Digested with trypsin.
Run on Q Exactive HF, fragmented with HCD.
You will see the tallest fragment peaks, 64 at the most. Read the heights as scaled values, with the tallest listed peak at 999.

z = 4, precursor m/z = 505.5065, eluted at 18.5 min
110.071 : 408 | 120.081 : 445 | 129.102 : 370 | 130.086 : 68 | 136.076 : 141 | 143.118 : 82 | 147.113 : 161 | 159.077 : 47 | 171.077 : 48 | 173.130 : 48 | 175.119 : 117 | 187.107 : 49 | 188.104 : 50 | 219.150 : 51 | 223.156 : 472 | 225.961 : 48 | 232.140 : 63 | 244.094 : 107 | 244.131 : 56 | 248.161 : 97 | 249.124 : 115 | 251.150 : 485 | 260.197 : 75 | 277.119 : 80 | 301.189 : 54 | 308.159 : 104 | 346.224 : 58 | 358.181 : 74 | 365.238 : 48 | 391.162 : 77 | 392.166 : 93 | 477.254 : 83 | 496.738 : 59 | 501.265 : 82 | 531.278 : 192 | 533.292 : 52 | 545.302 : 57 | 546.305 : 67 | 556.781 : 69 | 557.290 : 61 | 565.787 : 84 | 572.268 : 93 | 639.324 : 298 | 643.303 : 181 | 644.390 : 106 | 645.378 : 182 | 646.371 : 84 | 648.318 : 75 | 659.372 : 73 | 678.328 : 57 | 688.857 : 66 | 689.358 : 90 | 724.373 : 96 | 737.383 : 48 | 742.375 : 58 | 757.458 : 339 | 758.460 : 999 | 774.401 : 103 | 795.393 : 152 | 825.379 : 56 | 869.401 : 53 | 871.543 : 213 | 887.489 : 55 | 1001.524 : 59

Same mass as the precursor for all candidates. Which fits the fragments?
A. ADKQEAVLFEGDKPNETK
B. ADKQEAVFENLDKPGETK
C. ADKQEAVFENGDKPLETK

Selected: B, ADKQEAVFENLDKPGETK. Matches among the b and y ions: 8 for A, 15 for B and 12 for C.

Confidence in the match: 99%
Peak annotations: 147.113 [y(1)]; 248.161 [y(2)]; 531.278 [y(5)]; 659.372 [y(6)]; 774.401 [y(7)]; 887.489 [y(8)]; 1001.524 [y(9)]; 501.265 [y(9)++]; 565.787 [y(10)++]; 639.324 [y(11)++]; 688.857 [y(12)++]; 724.373 [y(13)++]; 572.268 [b(5)]; 643.303 [b(6)]; 742.375 [b(7)]; 129.102 [y(1)-H2O]; 130.086 [y(1)-NH3]; 556.781 [y(10)-H2O++]; 159.077 [a(2)]; 391.162 [int(FEN)]; 120.081 [imm(F)]; 689.358 [y(12)++ M+1]